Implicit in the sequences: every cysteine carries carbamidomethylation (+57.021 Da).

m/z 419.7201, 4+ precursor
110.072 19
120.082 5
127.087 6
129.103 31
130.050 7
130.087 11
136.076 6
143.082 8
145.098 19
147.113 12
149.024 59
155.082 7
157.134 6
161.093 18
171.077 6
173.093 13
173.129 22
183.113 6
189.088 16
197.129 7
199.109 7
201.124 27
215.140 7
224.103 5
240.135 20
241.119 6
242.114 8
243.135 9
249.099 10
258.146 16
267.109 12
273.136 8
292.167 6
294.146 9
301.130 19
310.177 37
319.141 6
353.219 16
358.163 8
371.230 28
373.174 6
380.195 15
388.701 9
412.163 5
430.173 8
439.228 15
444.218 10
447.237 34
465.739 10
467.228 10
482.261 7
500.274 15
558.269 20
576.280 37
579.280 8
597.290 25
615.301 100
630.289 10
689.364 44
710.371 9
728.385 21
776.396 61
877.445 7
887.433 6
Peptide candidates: {"KELEN[Deamidated]LATSLEHYK": 0.99}
Modified residues: deamidation on N5
Formula: C74H118N18O26
Precursor error: +2.9 ppm
Matched intensity: 83%
Cleavages seen: 12 of 13
Neutral mass: 1674.851 Da
Assigned peaks: 110.072 = immonium H | 129.103 = y1-H2O | 130.087 = y1-NH3 | 136.076 = immonium Y | 145.098 = int. AT-CO | 147.113 = y1 | 155.082 = int. AT-H2O | 161.093 = int. TS-CO | 171.077 = int. TS-H2O | 173.093 = int. AT | 173.129 = int. SL-CO | 183.113 = int. SL-H2O | 189.088 = int. TS | 201.124 = int. SL | 215.140 = int. EL-CO | 240.135 = b2-H2O | 241.119 = b2-NH3 | 243.135 = int. EL | 249.099 = int. EH-H2O | 258.146 = b2 | 267.109 = int. EH | 273.136 = int. HY-CO | 292.167 = y2-H2O | 301.130 = int. HY | 310.177 = y2 | 353.219 = b3-H2O | 358.163 = int. LEN[Deamidated] | 371.230 = b3 | 380.195 = int. LEH | 388.701 = y6++ | 412.163 = int. EHY-H2O | 430.173 = int. EHY | 439.228 = y7++ | 447.237 = y3 | 465.739 = y8-H2O++ | 467.228 = int. SLEH | 482.261 = b4-H2O | 500.274 = b4 | 558.269 = y4-H2O | 576.280 = y4 | 597.290 = b5-H2O | 615.301 = b5 | 689.364 = y5 | 710.371 = b6-H2O | 728.385 = b6 | 776.396 = y6 | 877.445 = y7

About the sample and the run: Taxon: Homo sapiens. The sample was digested using trypsin. The data were collected using HCD fragmentation.